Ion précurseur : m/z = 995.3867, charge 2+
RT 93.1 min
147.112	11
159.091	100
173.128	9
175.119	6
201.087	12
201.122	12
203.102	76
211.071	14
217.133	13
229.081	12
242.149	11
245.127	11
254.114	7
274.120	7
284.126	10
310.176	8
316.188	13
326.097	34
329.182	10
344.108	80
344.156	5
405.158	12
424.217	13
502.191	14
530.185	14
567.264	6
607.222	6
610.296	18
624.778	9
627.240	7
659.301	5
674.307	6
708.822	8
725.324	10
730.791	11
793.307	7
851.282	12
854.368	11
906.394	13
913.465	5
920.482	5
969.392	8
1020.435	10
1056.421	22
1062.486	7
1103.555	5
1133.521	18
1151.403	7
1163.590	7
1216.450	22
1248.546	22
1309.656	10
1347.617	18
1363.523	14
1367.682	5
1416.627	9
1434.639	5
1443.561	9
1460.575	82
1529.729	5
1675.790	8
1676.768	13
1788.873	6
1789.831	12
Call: [Delta:H(2)C(2)]-DSDWPFC[Carbamidomethyl]SDEDWNYK
Assignment confidence: good
Modified residues: an acetaldehyde adduct on the N-terminus and carbamidomethylation on C7 | Monoisotopic mass: 1988.7523 Da | Precursor mass error: +3.3 ppm | Intensity explained: 58% | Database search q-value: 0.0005 | From protein: Fibrinogen alpha chain (FGA, P02671) | Organism: Homo sapiens | Order not shown by the fragments: D1-S2
Interpreted peaks: 147.112 = y1, 159.091 = W immonium, 201.087 = a2, 211.071 = b2-H2O, 217.133 = internal PF-CO, 229.081 = b2, 245.127 = internal PF, 310.176 = y2, 326.097 = b3-H2O, 344.108 = b3, 405.158 = internal PFC[Carbamidomethyl], 424.217 = y3, 502.191 = a4, 530.185 = b4, 610.296 = y4, 627.240 = b5, 725.324 = y5, 730.791 = y11++, 854.368 = y6, 969.392 = y7, 1056.421 = y8, 1216.450 = y9, 1363.523 = y10, 1443.561 = y11-NH3, 1460.575 = y11

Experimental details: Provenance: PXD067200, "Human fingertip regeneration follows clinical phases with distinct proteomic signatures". Species: Homo sapiens. Proteins were digested with trypsin. Acquisition was done on Q Exactive HF.